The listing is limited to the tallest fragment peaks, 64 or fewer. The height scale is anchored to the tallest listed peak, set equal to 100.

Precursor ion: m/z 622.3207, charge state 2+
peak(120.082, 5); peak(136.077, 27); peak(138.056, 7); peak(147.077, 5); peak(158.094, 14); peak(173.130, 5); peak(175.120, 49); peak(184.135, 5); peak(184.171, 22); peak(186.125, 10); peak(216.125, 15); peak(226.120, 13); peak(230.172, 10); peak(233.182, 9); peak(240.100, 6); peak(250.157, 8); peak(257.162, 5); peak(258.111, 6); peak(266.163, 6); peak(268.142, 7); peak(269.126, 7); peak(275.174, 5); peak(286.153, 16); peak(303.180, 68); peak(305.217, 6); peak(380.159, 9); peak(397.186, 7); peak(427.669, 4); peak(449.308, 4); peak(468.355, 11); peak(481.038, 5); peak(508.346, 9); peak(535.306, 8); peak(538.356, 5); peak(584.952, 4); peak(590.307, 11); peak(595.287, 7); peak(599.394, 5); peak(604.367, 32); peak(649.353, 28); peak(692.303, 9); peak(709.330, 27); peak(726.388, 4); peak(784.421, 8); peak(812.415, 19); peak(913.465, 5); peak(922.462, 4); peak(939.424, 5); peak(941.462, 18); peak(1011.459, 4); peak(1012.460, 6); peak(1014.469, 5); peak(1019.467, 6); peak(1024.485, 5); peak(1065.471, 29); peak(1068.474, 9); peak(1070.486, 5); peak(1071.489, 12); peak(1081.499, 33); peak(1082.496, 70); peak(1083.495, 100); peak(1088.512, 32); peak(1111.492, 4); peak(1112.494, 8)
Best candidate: [+304.2071]-TENYEQR
Match probability: 90%
Monoisotopic mass: 1242.6165 Da | Mass error: +8.3 ppm | Share of listed intensity explained: 34% | Backbone bonds with an ion: 5 of 6 | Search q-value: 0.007 | Protein match: TRAF family member-associated NF-kappa-B activator (Tank, P70347) | Protein positions: 69-75 | Measured neutral mass: 1242.627 Da | Order not fixed by the main ion series: T1-E2
Peak labels: 303.18 -> y2 | 175.12 -> y1 | 649.35 -> b3 | 709.33 -> y5 | 136.08 -> Y immonium | 812.42 -> b4 | 941.46 -> b5 | 286.15 -> y2-NH3 | 158.09 -> y1-NH3 | 692.30 -> y5-NH3 | 784.42 -> a4 | 535.31 -> b2 | 595.29 -> y4 | 305.22 -> cleaved tag | 913.47 -> a5

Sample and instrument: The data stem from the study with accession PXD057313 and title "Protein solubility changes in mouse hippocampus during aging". Source species: Mus musculus. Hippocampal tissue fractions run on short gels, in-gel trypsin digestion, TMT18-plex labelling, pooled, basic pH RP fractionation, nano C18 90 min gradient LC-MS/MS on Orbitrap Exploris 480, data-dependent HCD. Conditions of this sample: run type: fraction series; material: hippocampus; fraction: 15. Proteins were subjected to digestion with trypsin. These are HCD spectra acquired on Orbitrap Exploris 480.